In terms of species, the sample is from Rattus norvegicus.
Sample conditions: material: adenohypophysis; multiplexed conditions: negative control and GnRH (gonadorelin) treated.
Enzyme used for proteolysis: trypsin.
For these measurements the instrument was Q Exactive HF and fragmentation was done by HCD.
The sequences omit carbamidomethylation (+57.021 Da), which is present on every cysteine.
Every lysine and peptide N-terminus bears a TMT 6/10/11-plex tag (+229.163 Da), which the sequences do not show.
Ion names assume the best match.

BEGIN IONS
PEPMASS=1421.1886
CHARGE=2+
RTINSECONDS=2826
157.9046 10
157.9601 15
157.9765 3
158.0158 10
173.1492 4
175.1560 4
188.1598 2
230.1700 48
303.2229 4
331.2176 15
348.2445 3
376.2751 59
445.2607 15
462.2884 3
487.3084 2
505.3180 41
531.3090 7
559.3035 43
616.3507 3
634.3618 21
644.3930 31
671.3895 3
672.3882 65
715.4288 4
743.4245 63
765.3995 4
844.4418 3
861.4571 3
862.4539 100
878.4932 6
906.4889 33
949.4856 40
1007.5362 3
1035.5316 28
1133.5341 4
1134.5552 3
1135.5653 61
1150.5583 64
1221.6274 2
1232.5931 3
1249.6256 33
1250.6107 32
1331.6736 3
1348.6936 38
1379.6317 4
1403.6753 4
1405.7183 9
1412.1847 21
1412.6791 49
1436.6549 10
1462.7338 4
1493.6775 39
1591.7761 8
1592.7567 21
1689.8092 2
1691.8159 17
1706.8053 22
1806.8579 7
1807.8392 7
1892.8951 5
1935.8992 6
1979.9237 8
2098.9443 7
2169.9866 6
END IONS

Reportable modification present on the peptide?
None.

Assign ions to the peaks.
376.28	y1
505.32	y2
634.36	y3
765.40	y4
862.45	y5
949.49	y6
1135.57	y7
1379.63	y9
1436.65	y10
1493.68	y11
1592.76	y12
1691.82	y13
1935.90	y15
2098.94	y16
2169.99	y17
331.22	b1
445.26	b2
559.30	b3
672.39	b4
743.42	b5
906.49	b6
1035.53	b7
1150.56	b8
1249.63	b9
1348.69	b10
1405.72	b11
1462.73	b12
1591.78	b13
1706.81	b14
1892.90	b15
1979.92	b16
487.31	y2-H2O
616.35	y3-H2O
844.44	y5-H2O
1133.53	b8-NH3
1232.59	b9-NH3
1331.67	b10-NH3
303.22	a1
531.31	a3
644.39	a4
715.43	a5
878.49	a6
1007.54	a7
1221.63	a9
1412.18	parent-H2O^2
1412.68	parent-NH3^2
230.17	cleaved tag

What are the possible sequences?
TNNIAYEDVVGGEDWSPMEEK, confident

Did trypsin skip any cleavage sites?
No site was missed.

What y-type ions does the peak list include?
y1, y2, y3, y4, y5, y6, y7, y9, y10, y11, y12, y13, y15, y16 and y17.

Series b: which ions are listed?
b1, b2, b3, b4, b5, b6, b7, b8, b9, b10, b11, b12, b13, b14, b15 and b16.

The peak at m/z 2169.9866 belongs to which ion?
m/z 2169.9866 is assigned as y17, that is, the last 17 residues (AYEDVVGGEDWSPMEEK), charge 1+.